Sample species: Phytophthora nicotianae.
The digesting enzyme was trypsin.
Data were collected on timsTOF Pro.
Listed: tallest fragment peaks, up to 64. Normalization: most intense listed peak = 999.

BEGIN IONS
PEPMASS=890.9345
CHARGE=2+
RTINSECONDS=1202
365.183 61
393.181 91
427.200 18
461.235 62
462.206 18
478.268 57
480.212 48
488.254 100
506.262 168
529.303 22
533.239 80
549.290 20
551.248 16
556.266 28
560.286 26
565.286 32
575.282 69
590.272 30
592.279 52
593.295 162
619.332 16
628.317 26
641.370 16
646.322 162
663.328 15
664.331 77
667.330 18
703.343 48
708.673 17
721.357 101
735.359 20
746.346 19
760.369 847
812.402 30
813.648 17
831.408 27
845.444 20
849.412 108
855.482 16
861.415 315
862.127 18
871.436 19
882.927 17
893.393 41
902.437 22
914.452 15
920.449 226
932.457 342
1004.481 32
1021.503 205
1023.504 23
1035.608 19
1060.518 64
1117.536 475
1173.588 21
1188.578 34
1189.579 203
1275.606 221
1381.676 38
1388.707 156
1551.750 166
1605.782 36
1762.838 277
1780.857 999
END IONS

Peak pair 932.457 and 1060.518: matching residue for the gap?
The residue mass of glutamine (Q) is 128.059, which matches the gap of 128.061.

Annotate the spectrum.
a4	365.183
b4	393.181
y4	461.235
a5	478.268
b5-H2O	488.254
b5	506.262
b6-H2O	575.282
y5	592.279
b6	593.295
b7-H2O	646.322
b7	664.331
b8-H2O	703.343
b8	721.357
y7	760.369
b9-H2O	831.408
b9	849.412
y8	861.415
b10-H2O	902.437
y9-H2O	914.452
b10	920.449
y9	932.457
b11-NH3	1004.481
b11	1021.503
y10	1060.518
y11	1117.536
y12	1188.578
b13	1189.579
y13	1275.606
y14	1388.707
y15	1551.750
y16-NH3	1605.782
prec	1780.857

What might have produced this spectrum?
SAAYLSAGQATPAMQDAK
Reliability: very strong

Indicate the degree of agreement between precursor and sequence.
By calculation the m/z is 890.9304, which means an error of +4.7 ppm.

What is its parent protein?
Chaperone DnaK (L914_12565, W2N1C1), residues 95 to 112; number of other genes with the same peptide: 4.

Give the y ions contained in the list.
y4, y5, y7, y8, y9, y10, y11, y12, y13, y14 and y15.